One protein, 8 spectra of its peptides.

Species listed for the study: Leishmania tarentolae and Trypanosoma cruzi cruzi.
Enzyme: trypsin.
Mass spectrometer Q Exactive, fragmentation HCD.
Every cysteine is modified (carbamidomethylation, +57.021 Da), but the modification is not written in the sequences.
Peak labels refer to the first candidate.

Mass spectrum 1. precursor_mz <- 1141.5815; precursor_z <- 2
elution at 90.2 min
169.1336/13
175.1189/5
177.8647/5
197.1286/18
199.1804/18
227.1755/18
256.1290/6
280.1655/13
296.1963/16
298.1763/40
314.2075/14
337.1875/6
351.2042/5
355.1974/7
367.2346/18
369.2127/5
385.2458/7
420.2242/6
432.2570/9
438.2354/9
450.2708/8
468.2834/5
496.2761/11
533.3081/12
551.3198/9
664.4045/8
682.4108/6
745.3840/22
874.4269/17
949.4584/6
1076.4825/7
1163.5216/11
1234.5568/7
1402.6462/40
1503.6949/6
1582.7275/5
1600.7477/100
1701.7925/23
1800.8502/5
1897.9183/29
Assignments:
175.1189,y1 +R
432.2570,y4 +ASV
745.3840,y7 +PSE
874.4269,y8 +E
1076.4825,y10 +SD
1163.5216,y11 +S
1234.5568,y12 +A
1402.6462,y14 +PA
1503.6949,y15 +T
1600.7477,y16 +P
1701.7925,y17 +T
1800.8502,y18 +V
1897.9183,y19 +P
949.4584,y19^2
227.1755,b2 +LI
314.2075,b3 +S
385.2458,b4 +A
682.4108,b7 +PVT
1582.7275,y16-18
296.1963,b3-18
367.2346,b4-18
664.4045,b7-18
199.1804,a2
169.1336,internal PV-28
197.1286,internal PV
256.1290,internal SAP
280.1655,internal PVT-18
298.1763,internal PVT
355.1974,internal SAPV
369.2127,internal ISAP
438.2354,internal PTPAA
496.2761,internal PVTPT
Peptide call: LISAPVTPTPAASSDEPSEASVR (very strong, 99%)

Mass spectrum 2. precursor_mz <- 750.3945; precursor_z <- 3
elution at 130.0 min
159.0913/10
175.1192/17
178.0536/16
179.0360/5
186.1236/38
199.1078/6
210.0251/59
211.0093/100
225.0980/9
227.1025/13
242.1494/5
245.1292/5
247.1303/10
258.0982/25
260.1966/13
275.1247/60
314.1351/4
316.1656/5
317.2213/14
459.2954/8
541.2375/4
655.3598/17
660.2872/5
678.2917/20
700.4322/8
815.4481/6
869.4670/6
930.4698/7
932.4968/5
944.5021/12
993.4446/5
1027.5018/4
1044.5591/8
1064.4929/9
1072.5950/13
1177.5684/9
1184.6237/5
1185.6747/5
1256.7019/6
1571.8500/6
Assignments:
260.1966,y2 +KL
317.2213,y3 +G
459.2954,y5 +AA
700.4322,y7 +LQ
815.4481,y8 +D
944.5021,y9 +E
1072.5950,y10 +K
1185.6747,y11 +L
1256.7019,y12 +A
1571.8500,y15 +PFA
275.1247,b2 +HH
678.2917,b7
993.4446,b10 +PFA
1064.4929,b11 +A
1177.5684,b12 +L
660.2872,b7-18
247.1303,a2
316.1656,internal APF
Peptide call: HHSASSAPFAALKEDLQAAGKL (very strong, 99%)

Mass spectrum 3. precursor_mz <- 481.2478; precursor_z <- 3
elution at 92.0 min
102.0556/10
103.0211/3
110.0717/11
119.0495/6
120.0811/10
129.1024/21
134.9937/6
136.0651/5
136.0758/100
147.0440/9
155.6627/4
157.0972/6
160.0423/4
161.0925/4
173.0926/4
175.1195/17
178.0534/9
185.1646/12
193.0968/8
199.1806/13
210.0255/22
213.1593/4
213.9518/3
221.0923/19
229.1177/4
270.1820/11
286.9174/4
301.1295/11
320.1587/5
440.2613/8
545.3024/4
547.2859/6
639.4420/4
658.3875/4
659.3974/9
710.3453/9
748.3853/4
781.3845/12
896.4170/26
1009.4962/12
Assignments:
175.1195,y1 +R
547.2859,y4 +EKD
710.3453,y5 +Y
781.3845,y6 +A
896.4170,y7 +D
1009.4962,y8 +L
221.0923,b2 +YG
320.1587,b3 +V
193.0968,a2
129.1024,internal GV-28
157.0972,internal GV
185.1646,internal VL-28
213.1593,internal VL
229.1177,internal LD
270.1820,internal GVL
102.0556,imm. E
136.0758,imm. Y
Peptide call: YGVLLDAYEKDR (very strong, 99%)

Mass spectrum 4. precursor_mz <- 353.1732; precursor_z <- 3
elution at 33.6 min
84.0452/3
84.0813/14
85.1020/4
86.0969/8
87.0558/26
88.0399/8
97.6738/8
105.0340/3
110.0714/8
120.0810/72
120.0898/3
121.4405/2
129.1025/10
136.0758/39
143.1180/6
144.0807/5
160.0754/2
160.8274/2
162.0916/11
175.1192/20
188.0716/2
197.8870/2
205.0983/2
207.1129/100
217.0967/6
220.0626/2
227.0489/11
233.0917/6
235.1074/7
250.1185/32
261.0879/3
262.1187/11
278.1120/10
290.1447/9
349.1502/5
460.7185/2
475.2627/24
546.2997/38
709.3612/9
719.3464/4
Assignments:
175.1192,y1 +R
290.1447,y2 +D
475.2627,y4 +GK
546.2997,y5 +A
709.3612,y6 +Y
235.1074,b2 +SF
349.1502,b3 +N
217.0967,b2-18
207.1129,a2
250.1185,internal NY-28
262.1187,internal FN
278.1120,internal NY
84.0813,imm. K-17
87.0558,imm. N
88.0399,imm. D
120.0810,imm. F
136.0758,imm. Y
Peptide call: SFNYAGKDR (very strong, 99%)

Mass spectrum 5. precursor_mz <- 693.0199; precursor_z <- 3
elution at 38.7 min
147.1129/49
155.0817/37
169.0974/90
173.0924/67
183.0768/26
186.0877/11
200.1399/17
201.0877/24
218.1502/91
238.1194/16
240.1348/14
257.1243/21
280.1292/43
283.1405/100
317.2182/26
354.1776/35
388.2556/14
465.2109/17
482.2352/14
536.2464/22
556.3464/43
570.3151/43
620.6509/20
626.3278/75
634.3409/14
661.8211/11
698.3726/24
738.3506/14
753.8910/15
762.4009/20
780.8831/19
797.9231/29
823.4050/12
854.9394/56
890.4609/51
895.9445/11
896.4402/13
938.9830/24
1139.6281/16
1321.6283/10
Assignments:
147.1129,y1 +K
218.1502,y2 +A
317.2182,y3 +V
388.2556,y4 +A
556.3464,y6 +PA
1139.6281,y12
570.3151,y12^2
634.3409,y13^2 +Q
698.3726,y14^2 +Q
762.4009,y15^2 +Q
797.9231,y16^2 +A
854.9394,y17^2 +N
890.4609,y18^2 +A
938.9830,y19^2 +P
626.3278,y19^3
201.0877,b2 +EA
200.1399,y2-18
753.8910,y15-17^2
183.0768,b2-18
280.1292,b3-18
465.2109,b5-18
536.2464,b6-18
173.0924,a2
169.0974,internal AP
186.0877,internal AN
240.1348,internal APA
257.1243,internal QQ
283.1405,internal PAN
354.1776,internal QQP
482.2352,internal QQQP
Peptide call: EAPANAQQQPSRGGEPAAVAK (very strong, 99%)

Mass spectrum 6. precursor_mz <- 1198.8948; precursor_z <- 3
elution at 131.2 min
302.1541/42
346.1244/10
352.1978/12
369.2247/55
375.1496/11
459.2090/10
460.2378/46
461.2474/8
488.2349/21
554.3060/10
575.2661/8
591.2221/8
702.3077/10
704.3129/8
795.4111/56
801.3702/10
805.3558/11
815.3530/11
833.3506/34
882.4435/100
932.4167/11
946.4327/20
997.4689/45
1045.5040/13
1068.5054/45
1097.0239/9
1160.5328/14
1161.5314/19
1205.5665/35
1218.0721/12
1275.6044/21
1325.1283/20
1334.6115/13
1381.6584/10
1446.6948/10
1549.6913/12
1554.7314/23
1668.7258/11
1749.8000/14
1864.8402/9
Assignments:
369.2247,y3 +PPR
554.3060,y6 +GGA
795.4111,y9 +PGS
882.4435,y10 +S
997.4689,y11 +D
1068.5054,y12 +A
1205.5665,y13 +H
1334.6115,y14 +E
1549.6913,y16 +SQ
1749.8000,y18 +SL
1864.8402,y19 +D
1097.0239,y22^2 +AEK
1161.5314,y23^2 +E
1218.0721,y24^2 +L
1275.6044,y25^2 +D
1325.1283,y26^2 +V
1381.6584,y27^2 +L
302.1541,b3 +IMG
488.2349,b4 +W
575.2661,b5 +S
704.3129,b6 +E
833.3506,b7 +E
946.4327,b8 +L
1045.5040,b9 +V
1160.5328,b10 +D
352.1978,y3-17
460.2378,a4
805.3558,a7
346.1244,internal SEE
375.1496,internal MGW
459.2090,internal SEEL
Peptide call: IMGWSEELVDLEAEKDSLSQEHADSPGSGGAPPR (very strong, 99%)

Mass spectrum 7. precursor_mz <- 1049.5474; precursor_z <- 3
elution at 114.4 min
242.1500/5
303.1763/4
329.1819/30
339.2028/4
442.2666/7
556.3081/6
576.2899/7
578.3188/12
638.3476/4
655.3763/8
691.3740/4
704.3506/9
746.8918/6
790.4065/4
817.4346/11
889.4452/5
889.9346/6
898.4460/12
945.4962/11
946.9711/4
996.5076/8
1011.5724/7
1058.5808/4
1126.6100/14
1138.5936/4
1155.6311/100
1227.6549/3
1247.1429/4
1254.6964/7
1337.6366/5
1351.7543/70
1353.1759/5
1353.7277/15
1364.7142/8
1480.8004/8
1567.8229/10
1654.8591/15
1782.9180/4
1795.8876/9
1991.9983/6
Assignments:
303.1763,y2 +QR
576.2899,y4 +CL
704.3506,y5 +Q
817.4346,y6 +L
945.4962,y7 +Q
1058.5808,y8 +L
1155.6311,y9 +P
578.3188,y9^2
1254.6964,y10 +V
1351.7543,y11 +P
1480.8004,y12 +E
1567.8229,y13 +S
1654.8591,y14 +S
1782.9180,y15 +Q
1353.1759,y23^2
329.1819,b3 +SLQ
442.2666,b4 +L
556.3081,b5 +N
655.3763,b6 +V
1011.5724,b9 +EKV
1126.6100,b10 +D
1227.6549,b11 +T
1364.7142,b12 +H
746.8918,b13^2 +Q
790.4065,b14^2 +S
1795.8876,b16 +SE
898.4460,b16^2
946.9711,b17^2 +P
1991.9983,b18 +V
996.5076,b18^2
1138.5936,y9-17
638.3476,b6-17
889.4452,b16-18^2
889.9346,b16-17^2
242.1500,internal LQ
339.2028,internal PLQ
Peptide call: SLQLNVEKVDTHQSSEPVPLQLQCLQR (very strong, 99%)

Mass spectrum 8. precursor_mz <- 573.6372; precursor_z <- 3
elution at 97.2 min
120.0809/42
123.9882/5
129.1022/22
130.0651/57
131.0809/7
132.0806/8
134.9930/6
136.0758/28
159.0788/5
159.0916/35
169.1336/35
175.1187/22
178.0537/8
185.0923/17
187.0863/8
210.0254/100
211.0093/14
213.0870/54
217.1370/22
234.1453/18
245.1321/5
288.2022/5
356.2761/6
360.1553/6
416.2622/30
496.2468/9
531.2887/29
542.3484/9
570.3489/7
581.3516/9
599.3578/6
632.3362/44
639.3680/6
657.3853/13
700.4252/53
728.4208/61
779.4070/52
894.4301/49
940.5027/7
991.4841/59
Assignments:
175.1187,y1 +R
288.2022,y2 +L
416.2622,y3 +Q
531.2887,y4 +D
632.3362,y5 +T
779.4070,y6 +F
894.4301,y7 +D
991.4841,y8 +P
496.2468,y8^2
570.3489,b4
657.3853,b5 +S
728.4208,b6 +A
940.5027,b8 +PD
639.3680,b5-18
356.2761,a3
700.4252,a6
185.0923,internal PD-28
213.0870,internal PD
360.1553,internal PDF
120.0809,imm. F
159.0916,imm. W
Peptide call: RKVWSAPDFTDQLR (very strong, 99%)

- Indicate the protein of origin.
  G domain-containing protein (LtaPh_3009700, A0A640KLT9, Leishmania tarentolae).

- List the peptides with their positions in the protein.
  EAPANAQQQPSRGGEPAAVAK (87-107), SLQLNVEKVDTHQSSEPVPLQLQCLQR (189-215), IMGWSEELVDLEAEKDSLSQEHADSPGSGGAPPR (238-271), YGVLLDAYEKDR (286-297), RKVWSAPDFTDQLR (459-472), SFNYAGKDR (522-530), LISAPVTPTPAASSDEPSEASVR (944-966), HHSASSAPFAALKEDLQAAGKL (976-997).

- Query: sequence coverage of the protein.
  The protein has 997 residues and they cover 162 of them (16%).